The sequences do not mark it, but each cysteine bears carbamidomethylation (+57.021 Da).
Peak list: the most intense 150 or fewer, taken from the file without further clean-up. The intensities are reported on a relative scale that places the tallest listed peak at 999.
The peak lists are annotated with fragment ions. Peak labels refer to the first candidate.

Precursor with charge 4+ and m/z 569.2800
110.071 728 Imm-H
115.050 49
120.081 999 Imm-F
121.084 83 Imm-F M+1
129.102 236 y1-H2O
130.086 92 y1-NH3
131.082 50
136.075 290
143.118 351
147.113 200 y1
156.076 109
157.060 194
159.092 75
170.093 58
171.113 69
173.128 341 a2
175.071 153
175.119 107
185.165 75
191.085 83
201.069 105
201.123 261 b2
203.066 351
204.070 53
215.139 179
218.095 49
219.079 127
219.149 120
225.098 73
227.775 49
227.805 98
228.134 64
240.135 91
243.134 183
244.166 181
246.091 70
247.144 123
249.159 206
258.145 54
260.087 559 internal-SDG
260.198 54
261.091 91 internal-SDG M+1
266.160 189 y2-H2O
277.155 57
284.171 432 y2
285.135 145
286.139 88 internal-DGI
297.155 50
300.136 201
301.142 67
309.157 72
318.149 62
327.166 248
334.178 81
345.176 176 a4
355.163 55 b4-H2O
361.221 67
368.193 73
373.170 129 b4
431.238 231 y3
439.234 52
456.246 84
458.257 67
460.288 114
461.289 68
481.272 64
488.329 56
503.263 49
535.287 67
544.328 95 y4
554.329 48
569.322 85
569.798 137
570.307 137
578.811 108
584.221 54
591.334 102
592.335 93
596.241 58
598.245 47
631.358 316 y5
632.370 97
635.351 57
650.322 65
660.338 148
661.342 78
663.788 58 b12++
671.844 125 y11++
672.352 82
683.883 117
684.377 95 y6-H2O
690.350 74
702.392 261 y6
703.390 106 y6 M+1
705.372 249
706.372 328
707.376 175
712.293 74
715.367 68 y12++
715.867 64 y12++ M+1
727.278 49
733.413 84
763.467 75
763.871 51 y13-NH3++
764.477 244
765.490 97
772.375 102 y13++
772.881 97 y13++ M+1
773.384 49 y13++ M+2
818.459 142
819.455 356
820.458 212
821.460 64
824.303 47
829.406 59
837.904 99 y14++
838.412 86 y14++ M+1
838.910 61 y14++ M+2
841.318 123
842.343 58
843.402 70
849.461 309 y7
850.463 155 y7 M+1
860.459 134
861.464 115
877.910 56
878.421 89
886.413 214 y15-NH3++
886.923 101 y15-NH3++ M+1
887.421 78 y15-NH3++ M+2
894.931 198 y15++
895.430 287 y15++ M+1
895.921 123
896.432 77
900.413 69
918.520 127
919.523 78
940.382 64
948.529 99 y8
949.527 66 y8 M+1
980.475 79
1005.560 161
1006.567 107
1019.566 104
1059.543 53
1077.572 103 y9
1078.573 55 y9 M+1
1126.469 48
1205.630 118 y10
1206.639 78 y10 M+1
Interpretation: ISDGINMNSHQEVFASLFHK (confidence 99%)
Mods: none; Chemical formula: C100H152N28O31S; Calculated mass: 2273.0899 Da; Error: +0.4 ppm; Share of listed intensity explained: 43%; Backbone bonds with an ion: 17 of 19; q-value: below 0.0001; Precursor neutral mass: 2273.091 Da; Order taken from the database: I1-S2, D3-G4
Apparently also in the isolation window: MSVLNMVVSR, charge 2, m/z 568.30; its peaks: 175.119 (y1); 219.079 (b2); 318.149 (b3); 361.221 (y3); 460.288 (y4); 705.372 (y6); 818.459 (y7)

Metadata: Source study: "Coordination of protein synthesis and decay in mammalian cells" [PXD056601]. The specimen is from Mus musculus. The proteins underwent trypsin digestion. MS instrument: Orbitrap Exploris 480 | fragmentation: HCD.